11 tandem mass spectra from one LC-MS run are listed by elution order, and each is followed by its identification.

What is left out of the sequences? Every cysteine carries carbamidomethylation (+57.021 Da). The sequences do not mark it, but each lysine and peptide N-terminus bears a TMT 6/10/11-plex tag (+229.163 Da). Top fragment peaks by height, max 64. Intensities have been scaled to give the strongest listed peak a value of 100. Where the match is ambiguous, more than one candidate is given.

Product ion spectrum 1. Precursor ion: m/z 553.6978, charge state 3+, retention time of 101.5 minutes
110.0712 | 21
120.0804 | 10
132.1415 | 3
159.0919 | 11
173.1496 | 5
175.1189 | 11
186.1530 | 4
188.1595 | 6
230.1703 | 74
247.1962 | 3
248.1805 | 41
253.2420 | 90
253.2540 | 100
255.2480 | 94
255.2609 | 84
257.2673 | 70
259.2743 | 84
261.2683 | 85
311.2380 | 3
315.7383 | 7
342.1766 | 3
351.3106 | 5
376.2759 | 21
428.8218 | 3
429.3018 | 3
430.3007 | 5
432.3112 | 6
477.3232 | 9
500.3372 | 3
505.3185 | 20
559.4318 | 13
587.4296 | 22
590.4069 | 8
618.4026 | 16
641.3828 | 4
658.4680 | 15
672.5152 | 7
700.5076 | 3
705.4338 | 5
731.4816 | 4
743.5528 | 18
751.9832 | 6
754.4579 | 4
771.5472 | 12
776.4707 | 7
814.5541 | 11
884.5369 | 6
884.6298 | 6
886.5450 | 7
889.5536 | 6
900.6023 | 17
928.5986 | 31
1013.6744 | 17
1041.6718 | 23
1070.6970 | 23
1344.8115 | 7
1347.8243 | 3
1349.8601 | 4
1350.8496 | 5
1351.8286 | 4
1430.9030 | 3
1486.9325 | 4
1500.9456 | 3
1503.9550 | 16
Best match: KLNNLIEK [90%]
Annotated peaks: 230.1703 whole tag, 376.2759 y1, 505.3185 y2, 559.4318 a1, 587.4296 b1, 618.4026 y3, 672.5152 a2, 700.5076 b2, 731.4816 y4, 814.5541 b3, 900.6023 a4, 928.5986 b4, 1041.6718 b5

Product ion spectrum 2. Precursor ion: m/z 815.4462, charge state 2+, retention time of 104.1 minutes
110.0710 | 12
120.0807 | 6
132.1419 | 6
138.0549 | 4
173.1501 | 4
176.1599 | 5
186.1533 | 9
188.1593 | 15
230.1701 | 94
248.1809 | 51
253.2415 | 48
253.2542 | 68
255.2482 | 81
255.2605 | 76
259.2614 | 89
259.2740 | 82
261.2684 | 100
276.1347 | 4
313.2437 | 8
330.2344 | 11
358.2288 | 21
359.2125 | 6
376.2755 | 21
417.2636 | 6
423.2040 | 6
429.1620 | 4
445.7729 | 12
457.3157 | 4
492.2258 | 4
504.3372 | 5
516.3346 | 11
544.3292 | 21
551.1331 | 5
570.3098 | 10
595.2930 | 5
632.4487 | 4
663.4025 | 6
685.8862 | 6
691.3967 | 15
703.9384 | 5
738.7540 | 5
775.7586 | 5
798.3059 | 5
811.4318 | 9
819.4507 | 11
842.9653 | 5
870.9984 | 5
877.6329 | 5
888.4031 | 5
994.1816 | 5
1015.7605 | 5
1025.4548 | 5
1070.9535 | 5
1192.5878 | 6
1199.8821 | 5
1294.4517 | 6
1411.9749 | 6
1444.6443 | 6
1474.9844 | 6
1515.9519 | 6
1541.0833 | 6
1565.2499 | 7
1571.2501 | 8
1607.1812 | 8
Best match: QSVFQFCQK [90%]
Annotated peaks: 120.0807 immonium F, 230.1701 whole tag, 330.2344 a1, 358.2288 b1, 376.2755 y1, 417.2636 a2, 504.3372 y2, 516.3346 a3, 544.3292 b3, 663.4025 a4, 691.3967 b4, 811.4318 y4, 819.4507 b5

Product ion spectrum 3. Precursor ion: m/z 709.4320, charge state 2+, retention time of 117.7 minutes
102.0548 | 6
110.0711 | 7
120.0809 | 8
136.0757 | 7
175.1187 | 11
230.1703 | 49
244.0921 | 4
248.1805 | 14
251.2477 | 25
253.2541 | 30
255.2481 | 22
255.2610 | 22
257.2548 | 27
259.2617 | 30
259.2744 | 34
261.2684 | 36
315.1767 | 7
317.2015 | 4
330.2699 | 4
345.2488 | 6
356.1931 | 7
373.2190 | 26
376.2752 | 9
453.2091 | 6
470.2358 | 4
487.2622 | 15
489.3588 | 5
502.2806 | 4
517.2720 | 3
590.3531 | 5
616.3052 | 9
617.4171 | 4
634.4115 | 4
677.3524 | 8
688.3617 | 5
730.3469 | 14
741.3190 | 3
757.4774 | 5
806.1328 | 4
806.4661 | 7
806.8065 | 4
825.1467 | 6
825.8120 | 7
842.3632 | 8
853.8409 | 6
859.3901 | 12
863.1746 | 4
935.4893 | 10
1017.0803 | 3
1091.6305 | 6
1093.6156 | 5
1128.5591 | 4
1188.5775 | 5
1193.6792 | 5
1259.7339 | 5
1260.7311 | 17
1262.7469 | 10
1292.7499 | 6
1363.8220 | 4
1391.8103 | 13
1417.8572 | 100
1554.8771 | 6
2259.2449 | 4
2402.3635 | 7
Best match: SGQWIQLK [90%]
Annotated peaks: 230.1703 whole tag, 317.2015 b1, 376.2752 y1, 489.3588 y2, 502.2806 b3, 617.4171 y3, 688.3617 b4, 1417.8572 precursor

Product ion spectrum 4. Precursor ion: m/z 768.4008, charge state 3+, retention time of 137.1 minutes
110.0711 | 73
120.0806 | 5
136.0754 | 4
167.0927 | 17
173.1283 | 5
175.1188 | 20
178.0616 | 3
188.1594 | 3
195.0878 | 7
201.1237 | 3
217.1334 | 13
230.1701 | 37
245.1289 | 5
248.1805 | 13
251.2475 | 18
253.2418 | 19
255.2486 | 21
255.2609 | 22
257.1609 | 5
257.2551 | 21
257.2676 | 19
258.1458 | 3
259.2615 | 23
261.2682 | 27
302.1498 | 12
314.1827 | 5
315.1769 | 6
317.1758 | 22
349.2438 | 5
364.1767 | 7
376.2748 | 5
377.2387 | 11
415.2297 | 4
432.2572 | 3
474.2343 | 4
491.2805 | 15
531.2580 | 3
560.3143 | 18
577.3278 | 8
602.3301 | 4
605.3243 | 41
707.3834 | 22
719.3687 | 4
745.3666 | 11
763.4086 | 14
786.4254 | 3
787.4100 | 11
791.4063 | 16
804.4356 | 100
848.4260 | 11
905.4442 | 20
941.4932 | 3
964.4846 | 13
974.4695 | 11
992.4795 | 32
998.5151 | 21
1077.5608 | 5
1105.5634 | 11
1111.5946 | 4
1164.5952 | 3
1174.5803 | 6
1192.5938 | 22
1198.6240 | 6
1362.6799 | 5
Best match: FNNWGGSLSIGHPFGATGVR [99%]
Annotated peaks: 110.0711 immonium H, 120.0806 immonium F, 167.0927 int(GH-CO), 173.1283 int(SL-CO), 175.1188 y1, 195.0878 int(GH), 201.1237 int(SL), 217.1334 int(PF-CO), 230.1701 whole tag, 245.1289 int(PF), 257.1609 y2-NH3, 258.1458 int(GSL), 302.1498 int(PFG), 314.1827 y3-NH3, 349.2438 a1, 377.2387 b1, 415.2297 y4-NH3, 432.2572 y4, 474.2343 int(PFGAT), 491.2805 b2, 531.2580 int(PFGATG), 560.3143 y6, 577.3278 a3, 605.3243 b3, 707.3834 y7, 763.4086 a4, 786.4254 y8-H2O, 787.4100 y8-NH3, 791.4063 b4, 804.4356 y8, 848.4260 b5, 905.4442 b6, 941.4932 y9, 964.4846 a7, 974.4695 b7-H2O, 992.4795 b7, 998.5151 y10, 1077.5608 a8, 1105.5634 b8, 1111.5946 y11, 1164.5952 a9, 1174.5803 b9-H2O, 1192.5938 b9, 1198.6240 y12

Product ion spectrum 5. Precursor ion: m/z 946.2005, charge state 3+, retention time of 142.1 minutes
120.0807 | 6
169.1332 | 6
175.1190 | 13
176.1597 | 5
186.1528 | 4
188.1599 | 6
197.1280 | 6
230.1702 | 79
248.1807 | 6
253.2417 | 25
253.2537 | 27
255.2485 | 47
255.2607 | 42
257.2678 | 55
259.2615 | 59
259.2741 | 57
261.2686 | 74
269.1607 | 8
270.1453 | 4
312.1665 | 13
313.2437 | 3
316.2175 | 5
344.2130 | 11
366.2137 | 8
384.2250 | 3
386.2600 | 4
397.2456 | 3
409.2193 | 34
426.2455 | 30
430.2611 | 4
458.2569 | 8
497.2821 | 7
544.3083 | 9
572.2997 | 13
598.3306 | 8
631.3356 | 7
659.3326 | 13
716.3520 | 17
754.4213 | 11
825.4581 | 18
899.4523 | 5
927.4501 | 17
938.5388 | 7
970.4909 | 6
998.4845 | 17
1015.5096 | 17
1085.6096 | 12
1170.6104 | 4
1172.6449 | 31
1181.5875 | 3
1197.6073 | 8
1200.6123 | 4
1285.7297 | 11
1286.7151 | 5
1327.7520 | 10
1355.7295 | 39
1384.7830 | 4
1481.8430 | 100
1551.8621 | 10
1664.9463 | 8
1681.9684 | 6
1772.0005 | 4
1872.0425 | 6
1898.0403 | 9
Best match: NNNSGPNAKPVISFIAGVTAPPGR [99%]
Annotated peaks: 120.0807 immonium F, 169.1332 int(PV-CO), 175.1190 y1, 197.1280 int(PV), 230.1702 whole tag, 270.1453 int(TAP), 312.1665 y3-NH3, 316.2175 a1, 344.2130 b1, 397.2456 int(PVIS), 409.2193 y4-NH3, 426.2455 y4, 430.2611 a2, 458.2569 b2, 497.2821 y5, 544.3083 a3, 572.2997 b3, 598.3306 y6, 631.3356 a4, 659.3326 b4, 716.3520 b5, 754.4213 y8, 825.4581 y9, 899.4523 a7, 927.4501 b7, 938.5388 y10, 970.4909 a8, 998.4845 b8, 1085.6096 y11, 1172.6449 y12, 1285.7297 y13, 1384.7830 y14, 1481.8430 y15, 1551.8621 b11, 1664.9463 b12

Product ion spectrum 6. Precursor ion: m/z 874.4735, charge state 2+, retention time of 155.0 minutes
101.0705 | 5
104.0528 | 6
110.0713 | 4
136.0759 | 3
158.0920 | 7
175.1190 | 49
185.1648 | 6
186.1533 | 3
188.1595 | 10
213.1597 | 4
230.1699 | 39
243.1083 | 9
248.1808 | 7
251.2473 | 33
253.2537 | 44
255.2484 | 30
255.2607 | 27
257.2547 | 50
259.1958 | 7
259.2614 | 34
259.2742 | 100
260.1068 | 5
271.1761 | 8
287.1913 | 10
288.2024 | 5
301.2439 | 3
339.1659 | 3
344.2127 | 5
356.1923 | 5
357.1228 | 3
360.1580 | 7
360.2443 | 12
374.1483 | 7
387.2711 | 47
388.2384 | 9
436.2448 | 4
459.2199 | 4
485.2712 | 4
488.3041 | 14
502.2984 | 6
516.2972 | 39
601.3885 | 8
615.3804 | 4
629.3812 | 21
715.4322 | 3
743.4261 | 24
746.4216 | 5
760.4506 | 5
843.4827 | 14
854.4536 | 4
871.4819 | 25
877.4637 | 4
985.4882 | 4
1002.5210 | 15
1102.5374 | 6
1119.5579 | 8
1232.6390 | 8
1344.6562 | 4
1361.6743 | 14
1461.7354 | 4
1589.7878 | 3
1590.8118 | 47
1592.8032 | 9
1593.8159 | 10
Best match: GTQLNQMMIDVLR [99%]
Annotated peaks: 101.0705 immonium Q, 104.0528 immonium M, 158.0920 y1-NH3, 175.1190 y1, 185.1648 int(VL-CO), 213.1597 int(VL), 230.1699 whole tag, 243.1083 int(NQ), 259.1958 a1, 260.1068 int(QM), 271.1761 y2-NH3, 287.1913 b1, 288.2024 y2, 356.1923 int(QLN), 360.1580 int(MID), 360.2443 a2, 374.1483 int(NQM), 387.2711 y3, 388.2384 b2, 485.2712 y4-NH3, 488.3041 a3, 502.2984 y4, 516.2972 b3, 601.3885 a4, 615.3804 y5, 629.3812 b4, 715.4322 a5, 743.4261 b5, 746.4216 y6, 843.4827 a6, 854.4536 b6-NH3, 871.4819 b6, 877.4637 y7, 985.4882 b7-NH3, 1002.5210 b7, 1102.5374 y9-NH3, 1119.5579 y9, 1232.6390 y10, 1344.6562 b10-NH3, 1361.6743 b10

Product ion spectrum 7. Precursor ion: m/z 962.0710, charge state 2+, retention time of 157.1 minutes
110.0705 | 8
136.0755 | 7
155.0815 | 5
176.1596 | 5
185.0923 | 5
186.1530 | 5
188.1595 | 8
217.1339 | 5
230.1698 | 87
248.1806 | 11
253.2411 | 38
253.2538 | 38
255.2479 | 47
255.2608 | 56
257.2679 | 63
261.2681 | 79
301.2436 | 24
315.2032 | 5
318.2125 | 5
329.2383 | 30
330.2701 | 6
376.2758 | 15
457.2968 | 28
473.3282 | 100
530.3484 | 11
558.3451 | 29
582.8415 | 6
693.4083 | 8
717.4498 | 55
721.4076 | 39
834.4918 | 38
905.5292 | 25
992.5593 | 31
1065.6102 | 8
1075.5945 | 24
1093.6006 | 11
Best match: VQTYLASTIPFPK [99%]
Annotated peaks: 136.0755 immonium Y, 230.1698 whole tag, 301.2436 a1, 329.2383 b1, 376.2758 y1, 457.2968 b2, 473.3282 y2, 530.3484 a3, 558.3451 b3, 693.4083 a4, 717.4498 y4, 721.4076 b4, 834.4918 b5, 905.5292 b6, 992.5593 b7, 1065.6102 a8, 1075.5945 b8-H2O, 1093.6006 b8

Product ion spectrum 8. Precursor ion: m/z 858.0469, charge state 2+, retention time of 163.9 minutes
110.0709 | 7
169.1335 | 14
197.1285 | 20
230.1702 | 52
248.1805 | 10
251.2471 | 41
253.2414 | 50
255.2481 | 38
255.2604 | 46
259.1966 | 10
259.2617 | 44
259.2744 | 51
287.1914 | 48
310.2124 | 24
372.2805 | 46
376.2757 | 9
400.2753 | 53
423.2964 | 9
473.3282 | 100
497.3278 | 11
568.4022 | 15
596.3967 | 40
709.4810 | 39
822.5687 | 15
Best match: GLPVLLYGSIPK [99%]
Annotated peaks: 169.1335 int(PV-CO), 197.1285 int(PV), 230.1702 whole tag, 259.1966 a1, 287.1914 b1, 310.2124 int(LPV), 372.2805 a2, 376.2757 y1, 400.2753 b2, 423.2964 int(LPVL), 473.3282 y2, 497.3278 b3, 568.4022 y3-H2O, 596.3967 b4, 709.4810 b5, 822.5687 b6

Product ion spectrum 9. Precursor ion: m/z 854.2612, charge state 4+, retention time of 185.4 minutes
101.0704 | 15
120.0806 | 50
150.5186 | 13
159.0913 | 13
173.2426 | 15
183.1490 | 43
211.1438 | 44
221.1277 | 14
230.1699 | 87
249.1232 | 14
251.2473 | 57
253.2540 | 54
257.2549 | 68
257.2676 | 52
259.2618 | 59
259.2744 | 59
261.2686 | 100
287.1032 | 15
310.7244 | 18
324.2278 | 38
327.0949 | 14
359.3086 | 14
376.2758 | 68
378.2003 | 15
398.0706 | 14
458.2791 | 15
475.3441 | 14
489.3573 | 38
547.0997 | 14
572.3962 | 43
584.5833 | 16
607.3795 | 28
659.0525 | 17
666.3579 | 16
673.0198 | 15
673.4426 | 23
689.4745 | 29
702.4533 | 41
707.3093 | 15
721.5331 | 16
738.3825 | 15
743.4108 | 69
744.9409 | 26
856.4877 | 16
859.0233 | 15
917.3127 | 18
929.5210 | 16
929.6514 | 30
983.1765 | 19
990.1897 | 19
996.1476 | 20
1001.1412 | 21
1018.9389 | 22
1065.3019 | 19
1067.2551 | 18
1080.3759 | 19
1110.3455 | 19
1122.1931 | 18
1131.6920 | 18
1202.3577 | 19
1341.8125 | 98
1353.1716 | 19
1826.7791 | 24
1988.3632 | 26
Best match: KDIIGDLQFTSQPLILSATLQTPVK [90%]
Annotated peaks: 101.0704 immonium Q, 120.0806 immonium F, 230.1699 whole tag, 324.2278 int(PLI), 376.2758 y1, 475.3441 y2, 572.3962 y3, 607.3795 b7^2, 673.4426 y4, 702.4533 b2, 744.9409 b9^2, 1341.8125 b8

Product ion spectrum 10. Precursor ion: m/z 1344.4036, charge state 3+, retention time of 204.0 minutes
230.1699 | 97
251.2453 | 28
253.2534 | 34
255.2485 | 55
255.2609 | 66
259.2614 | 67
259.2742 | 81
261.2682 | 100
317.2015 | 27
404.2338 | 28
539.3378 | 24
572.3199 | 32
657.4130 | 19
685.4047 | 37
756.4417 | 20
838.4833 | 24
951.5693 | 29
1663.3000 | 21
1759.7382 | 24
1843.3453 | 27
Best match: SSPALACGNTFVFKPSPFTPLTAVMLGEIYK [90%]
Annotated peaks: 230.1699 whole tag, 317.2015 b1, 404.2338 b2, 539.3378 y2, 572.3199 b4, 657.4130 a5, 685.4047 b5, 756.4417 b6, 838.4833 y5, 951.5693 y6

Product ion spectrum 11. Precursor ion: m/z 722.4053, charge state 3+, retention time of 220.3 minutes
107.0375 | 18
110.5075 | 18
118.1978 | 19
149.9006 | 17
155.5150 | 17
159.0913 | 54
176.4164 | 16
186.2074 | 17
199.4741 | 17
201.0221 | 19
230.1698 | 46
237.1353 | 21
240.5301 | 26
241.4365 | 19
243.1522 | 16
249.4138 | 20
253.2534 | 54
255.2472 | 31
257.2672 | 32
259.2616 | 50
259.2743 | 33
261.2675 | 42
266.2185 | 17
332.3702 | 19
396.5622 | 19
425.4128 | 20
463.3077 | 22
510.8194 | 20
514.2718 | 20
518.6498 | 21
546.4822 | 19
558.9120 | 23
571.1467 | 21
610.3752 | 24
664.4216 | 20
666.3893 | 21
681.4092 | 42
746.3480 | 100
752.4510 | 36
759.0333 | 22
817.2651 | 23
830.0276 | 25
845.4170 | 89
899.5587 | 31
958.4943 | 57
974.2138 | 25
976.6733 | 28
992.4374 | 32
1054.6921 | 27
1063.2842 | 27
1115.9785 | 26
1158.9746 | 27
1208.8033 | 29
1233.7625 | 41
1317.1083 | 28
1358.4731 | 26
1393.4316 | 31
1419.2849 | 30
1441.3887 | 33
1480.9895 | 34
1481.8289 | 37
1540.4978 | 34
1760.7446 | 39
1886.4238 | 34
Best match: EGTNDVLWAVVAAFSK [90%]
Annotated peaks: 159.0913 immonium W, 230.1698 whole tag, 463.3077 y2, 610.3752 y3, 681.4092 y4, 746.3480 b5, 752.4510 y5, 845.4170 b6, 958.4943 b7

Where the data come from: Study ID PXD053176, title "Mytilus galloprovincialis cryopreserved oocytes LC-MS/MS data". The sample was sourced from Mytilus galloprovincialis. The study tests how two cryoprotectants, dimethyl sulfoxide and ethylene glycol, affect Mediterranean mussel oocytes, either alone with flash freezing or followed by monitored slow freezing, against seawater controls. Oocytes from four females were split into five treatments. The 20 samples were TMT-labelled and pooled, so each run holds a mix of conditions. Sample details: material: oocytes; multiplexed conditions: seawater control, DMSO 1.5 M, ethylene glycol 1.5 M, each cryoprotectant with flash freezing or monitored slow freezing; fraction: 8. Peptides were produced with trypsin as the protease. Instrument of acquisition: LTQ Orbitrap Elite.